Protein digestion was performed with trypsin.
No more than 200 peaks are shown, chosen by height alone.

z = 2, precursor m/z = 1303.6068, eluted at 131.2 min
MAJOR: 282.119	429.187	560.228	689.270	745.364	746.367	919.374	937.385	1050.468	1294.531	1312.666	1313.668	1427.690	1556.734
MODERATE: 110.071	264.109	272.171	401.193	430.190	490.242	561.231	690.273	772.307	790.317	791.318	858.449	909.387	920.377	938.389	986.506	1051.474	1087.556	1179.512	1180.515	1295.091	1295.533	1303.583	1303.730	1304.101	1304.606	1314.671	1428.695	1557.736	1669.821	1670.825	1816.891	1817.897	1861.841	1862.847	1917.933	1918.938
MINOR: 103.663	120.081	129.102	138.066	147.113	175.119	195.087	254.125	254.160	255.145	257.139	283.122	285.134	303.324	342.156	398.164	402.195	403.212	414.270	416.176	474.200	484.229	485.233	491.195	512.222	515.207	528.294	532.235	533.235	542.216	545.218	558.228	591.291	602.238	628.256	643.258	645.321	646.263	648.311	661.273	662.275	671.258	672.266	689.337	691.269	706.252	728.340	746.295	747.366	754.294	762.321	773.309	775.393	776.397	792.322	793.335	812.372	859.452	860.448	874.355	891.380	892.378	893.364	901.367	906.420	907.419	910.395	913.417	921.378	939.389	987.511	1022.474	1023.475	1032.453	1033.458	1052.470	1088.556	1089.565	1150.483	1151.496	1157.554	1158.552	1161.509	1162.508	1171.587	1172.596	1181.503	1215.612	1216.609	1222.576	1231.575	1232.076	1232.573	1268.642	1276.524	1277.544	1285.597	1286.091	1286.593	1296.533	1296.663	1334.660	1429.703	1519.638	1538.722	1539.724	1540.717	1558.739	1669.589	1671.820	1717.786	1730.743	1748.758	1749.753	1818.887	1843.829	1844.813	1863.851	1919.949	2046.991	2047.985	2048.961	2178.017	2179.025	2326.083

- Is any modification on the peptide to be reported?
  No, nothing to report.

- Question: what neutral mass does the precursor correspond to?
  Using (m/z − 1.00728) × 2, the mass is 2605.199 Da.

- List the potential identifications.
  SGHFMETFIEDPQTQLPGTSMPR
Assignment confidence: high

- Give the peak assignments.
  y12 at 1312.67, y7 at 745.36, y12 M+1 at 1313.67, b3 at 282.12, b4 at 429.19, b11 at 1294.53, b6 at 689.27, b8 at 937.39, y7 M+1 at 746.37, y13 at 1427.69, b8-H2O at 919.37, b9 at 1050.47, y14 at 1556.73, b5 at 560.23, b7 at 790.32, b11 M+1 at 1295.53, y8 at 858.45, y14 M+1 at 1557.74, y15 at 1669.82, b10 at 1179.51, a4 at 401.19, y12 M+2 at 1314.67, b7-H2O at 772.31, y13 M+1 at 1428.70, imm(H) at 110.07, y2 at 272.17, b9 M+1 at 1051.47, y15 M+1 at 1670.83, y16 at 1816.89, y10 at 1087.56, b8 M+1 at 938.39, parent-NH3(2+) at 1295.09, y9 at 986.51, b8-H2O M+1 at 920.38, y17 M+1 at 1918.94, y17 at 1917.93, b5 M+1 at 561.23, b7 M+1 at 791.32, b10 M+1 at 1180.52, y4 at 490.24, a8 at 909.39, b3-H2O at 264.11, y16 M+1 at 1817.90, b4 M+1 at 430.19, b16 at 1861.84, b6 M+1 at 690.27, b16 M+1 at 1862.85, a6 at 661.27, HF internal at 285.13, y8 M+1 at 859.45, b11-H2O at 1276.52, a5 at 532.24, y18 M+1 at 2047.99, a9 at 1022.47, y21(2+) M+1 at 1232.08, b6-H2O at 671.26, b7-H2O M+1 at 773.31, y14 M+2 at 1558.74, y6 at 648.31, y10 M+1 at 1088.56, a7 at 762.32, y3 at 403.21, y18 at 2046.99, y15 M+2 at 1671.82, b15 at 1748.76, y21(2+) M+2 at 1232.57, b9-H2O at 1032.45, y1 at 175.12, y7 M+2 at 747.37, y7-NH3 at 728.34, HFME internal at 545.22, y16 M+2 at 1818.89, y19 M+1 at 2179.03, y21(2+) at 1231.58, y19 at 2178.02, b15 M+1 at 1749.75, b10-H2O at 1161.51, y5 at 591.29, b3 M+1 at 283.12, y9 M+1 at 987.51, a9 M+1 at 1023.48, y14-H2O at 1538.72, b5-H2O at 542.22, y13 M+2 at 1429.70, b9 M+2 at 1052.47, y14-H2O M+1 at 1539.72, b11 M+2 at 1296.53, GHF internal at 342.16, y2-NH3 at 255.15, b8 M+2 at 939.39, a3 at 254.13, b7 M+2 at 792.32, y11 at 1215.61, a8 M+1 at 910.40, HF-CO internal at 257.14, y17 M+2 at 1919.95, b15-H2O at 1730.74, b10-H2O M+1 at 1162.51, b16-NH3 at 1844.81, a4 M+1 at 402.20, y21-H2O(2+) at 1222.58, b13 at 1519.64, b6-H2O M+1 at 672.27, b9-H2O M+1 at 1033.46, y11 M+1 at 1216.61, y10 M+2 at 1089.57, b16 M+2 at 1863.85, b8-H2O M+2 at 921.38, b16-H2O at 1843.83, y14-H2O M+2 at 1540.72, imm(F) at 120.08, GH internal at 195.09, a6 M+1 at 662.28, PGTSM internal at 474.20, HFM internal at 416.18, a5 M+1 at 533.24, y2-H2O at 254.16

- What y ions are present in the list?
  y1, y2, y3, y4, y5, y6, y7, y8, y9, y10, y11, y12, y13, y14, y15, y16, y17, y18, y19 and y21.

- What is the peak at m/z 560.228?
  Ion b5 is the peak at m/z 560.228: the first 5 residues (SGHFM), charge 1+.

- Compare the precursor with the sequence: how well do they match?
  Expected m/z 1303.6043; deviation +1.9 ppm.